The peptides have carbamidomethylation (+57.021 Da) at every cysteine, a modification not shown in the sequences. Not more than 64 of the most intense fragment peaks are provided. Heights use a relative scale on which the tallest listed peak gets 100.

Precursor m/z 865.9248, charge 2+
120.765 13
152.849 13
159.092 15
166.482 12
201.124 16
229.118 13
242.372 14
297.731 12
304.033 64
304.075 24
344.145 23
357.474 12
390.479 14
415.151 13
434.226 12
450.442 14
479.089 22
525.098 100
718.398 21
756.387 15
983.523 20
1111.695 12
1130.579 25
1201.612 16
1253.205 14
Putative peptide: VEDWAFNLYDAIFK
Confidence in the match: 0.90
Mods: none; Theoretical neutral mass: 1729.8352 Da; Protein match: Subunit of proteaseome activator complex, putative (TGME49_251760, A0A125YQR3); Location: 181-194; Taxon: Toxoplasma gondii; Observed mass: 1729.835 Da; Residues the ladder does not order: V1-E2, N7-L8, Y9-K14
Peak identities: 756.387 -> y6+; 983.523 -> y8+; 1130.579 -> y9+; 1201.612 -> y10+; 229.118 -> b2+; 344.145 -> b3+; 201.124 -> a2+; 159.092 -> Imm-W

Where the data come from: This one is from Toxoplasma gondii. Peptides were produced with trypsin as the protease. Acquisition instrument: Q Exactive HF.